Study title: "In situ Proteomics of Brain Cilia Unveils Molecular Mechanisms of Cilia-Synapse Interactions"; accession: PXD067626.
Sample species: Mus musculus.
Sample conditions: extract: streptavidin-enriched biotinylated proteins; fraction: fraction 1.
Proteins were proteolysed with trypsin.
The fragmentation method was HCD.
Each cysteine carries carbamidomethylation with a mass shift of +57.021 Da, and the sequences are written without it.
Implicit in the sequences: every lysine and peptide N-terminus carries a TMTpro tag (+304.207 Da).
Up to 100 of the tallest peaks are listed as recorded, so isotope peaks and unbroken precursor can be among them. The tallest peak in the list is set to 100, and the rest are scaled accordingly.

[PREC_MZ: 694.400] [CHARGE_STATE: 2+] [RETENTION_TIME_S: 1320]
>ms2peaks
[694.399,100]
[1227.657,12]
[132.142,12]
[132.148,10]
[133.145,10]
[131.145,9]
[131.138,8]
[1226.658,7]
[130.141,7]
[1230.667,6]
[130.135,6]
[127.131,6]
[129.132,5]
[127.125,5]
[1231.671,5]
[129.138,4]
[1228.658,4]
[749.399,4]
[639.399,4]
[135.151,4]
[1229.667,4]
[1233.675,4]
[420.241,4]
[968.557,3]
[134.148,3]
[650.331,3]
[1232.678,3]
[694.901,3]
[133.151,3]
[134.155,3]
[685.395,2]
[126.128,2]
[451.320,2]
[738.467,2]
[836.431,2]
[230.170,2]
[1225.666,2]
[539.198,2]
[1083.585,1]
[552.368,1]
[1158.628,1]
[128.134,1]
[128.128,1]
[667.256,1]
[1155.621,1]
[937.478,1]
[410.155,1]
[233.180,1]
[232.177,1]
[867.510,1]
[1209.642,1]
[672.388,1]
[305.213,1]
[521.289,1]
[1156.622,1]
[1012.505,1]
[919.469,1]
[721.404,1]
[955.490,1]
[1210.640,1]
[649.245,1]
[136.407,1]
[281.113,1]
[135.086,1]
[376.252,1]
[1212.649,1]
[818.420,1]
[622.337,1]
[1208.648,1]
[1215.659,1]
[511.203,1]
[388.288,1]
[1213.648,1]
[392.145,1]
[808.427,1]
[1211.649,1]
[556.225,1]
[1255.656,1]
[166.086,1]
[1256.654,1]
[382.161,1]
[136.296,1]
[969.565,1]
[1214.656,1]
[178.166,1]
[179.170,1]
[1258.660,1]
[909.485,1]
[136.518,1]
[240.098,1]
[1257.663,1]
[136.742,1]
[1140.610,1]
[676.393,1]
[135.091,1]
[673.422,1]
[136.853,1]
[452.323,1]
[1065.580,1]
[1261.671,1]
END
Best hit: DTEVSTK
ID confidence: 99%
Formula: C47[13C]14H104N10[15N]4O21
Calculated mass: 1386.7852 Da
Explained intensity: 77%
Bond coverage: 6 of 6
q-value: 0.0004
From protein: Reticulon-1 (Rtn1, Q8K0T0)
Residues whose order the peaks leave open: none
Fragment annotation:
694.399,parent²⁺
132.142,reporter ion
132.148,reporter ion
133.145,reporter ion
131.145,reporter ion
131.138,reporter ion
130.141,reporter ion
130.135,reporter ion
127.131,reporter ion
129.132,reporter ion
127.125,reporter ion
129.138,reporter ion
749.399,b4
639.399,y3
135.151,reporter ion
420.241,b1
968.557,y6
134.148,reporter ion
650.331,b3
694.901,parent²⁺ isotope
133.151,reporter ion
134.155,reporter ion
685.395,parent-H2O²⁺
126.128,reporter ion
451.320,y1
738.467,y4
836.431,b5
552.368,y2
128.134,reporter ion
128.128,reporter ion
937.478,b6
867.510,y5
305.213,cleaved tag
521.289,b2
919.469,b6-H2O
721.404,a4
818.420,b5-H2O
622.337,a3
969.565,y6 isotope
909.485,a6
452.323,y1 isotope